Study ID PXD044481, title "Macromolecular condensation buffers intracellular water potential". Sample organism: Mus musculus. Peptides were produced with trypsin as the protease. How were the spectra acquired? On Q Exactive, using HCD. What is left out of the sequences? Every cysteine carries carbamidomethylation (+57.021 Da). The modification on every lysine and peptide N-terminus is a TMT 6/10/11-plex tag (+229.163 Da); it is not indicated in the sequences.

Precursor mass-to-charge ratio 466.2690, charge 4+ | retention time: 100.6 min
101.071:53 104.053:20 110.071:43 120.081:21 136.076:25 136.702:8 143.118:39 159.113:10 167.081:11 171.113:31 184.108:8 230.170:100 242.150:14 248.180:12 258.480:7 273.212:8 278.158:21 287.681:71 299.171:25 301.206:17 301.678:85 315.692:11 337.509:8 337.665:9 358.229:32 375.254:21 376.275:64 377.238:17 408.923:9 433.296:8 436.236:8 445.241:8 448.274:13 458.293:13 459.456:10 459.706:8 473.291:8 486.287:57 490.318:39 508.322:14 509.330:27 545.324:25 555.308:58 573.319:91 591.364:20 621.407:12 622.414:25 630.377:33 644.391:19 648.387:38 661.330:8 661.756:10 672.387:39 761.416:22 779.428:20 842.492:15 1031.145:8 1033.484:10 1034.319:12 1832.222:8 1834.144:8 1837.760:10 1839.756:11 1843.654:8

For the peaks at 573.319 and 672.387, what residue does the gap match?
With a residue mass of 99.068, valine (V) matches the gap of 99.068.

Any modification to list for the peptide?
None.

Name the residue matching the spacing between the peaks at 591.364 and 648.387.
Subtraction gives 57.023, which matches the residue mass of glycine (G) (57.021).

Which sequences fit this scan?
AGQSVIGLQMGTNK
Confidence: secure, 99%

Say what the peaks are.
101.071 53 imm. Q
104.053 20 imm. M
110.071 43 n/a
120.081 21 n/a
136.076 25 n/a
136.702 8 n/a
143.118 39 IG-CO internal
159.113 10 n/a
167.081 11 n/a
171.113 31 IG internal
184.108 8 n/a
230.170 100 intact tag
242.150 14 LQ internal
248.180 12 n/a
258.480 7 n/a
273.212 8 a1+
278.158 21 n/a
287.681 71 n/a
299.171 25 GLQ internal
301.206 17 b1+
301.678 85 n/a
315.692 11 y4-H2O++
337.509 8 n/a
337.665 9 n/a
358.229 32 b2+
375.254 21 n/a
376.275 64 y1+
377.238 17 n/a
408.923 9 n/a
433.296 8 n/a
436.236 8 n/a
445.241 8 y6-H2O++
448.274 13 n/a
458.293 13 a3+
459.456 10 n/a
459.706 8 n/a
473.291 8 y2-NH3+
486.287 57 b3+
490.318 39 y2+
508.322 14 n/a
509.330 27 n/a
545.324 25 a4+
555.308 58 b4-H2O+
573.319 91 b4+
591.364 20 y3+
621.407 12 n/a
622.414 25 n/a
630.377 33 y4-H2O+
644.391 19 a5+
648.387 38 y4+
661.330 8 n/a
661.756 10 n/a
672.387 39 b5+
761.416 22 y5-H2O+
779.428 20 y5+
842.492 15 b7+
1031.145 8 n/a
1033.484 10 n/a
1034.319 12 n/a
1832.222 8 n/a
1834.144 8 n/a
1837.760 10 n/a
1839.756 11 n/a
1843.654 8 n/a

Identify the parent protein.
Calponin-3 (Cnn3, Q9DAW9), residues 159 to 172.

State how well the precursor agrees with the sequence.
-1.5 ppm, based on a calculated m/z of 466.2697.

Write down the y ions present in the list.
y1, y2, y3, y4 and y5.

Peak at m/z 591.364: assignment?
The signal at m/z 591.364 is annotated y3+: the last 3 residues (TNK), charge 1+.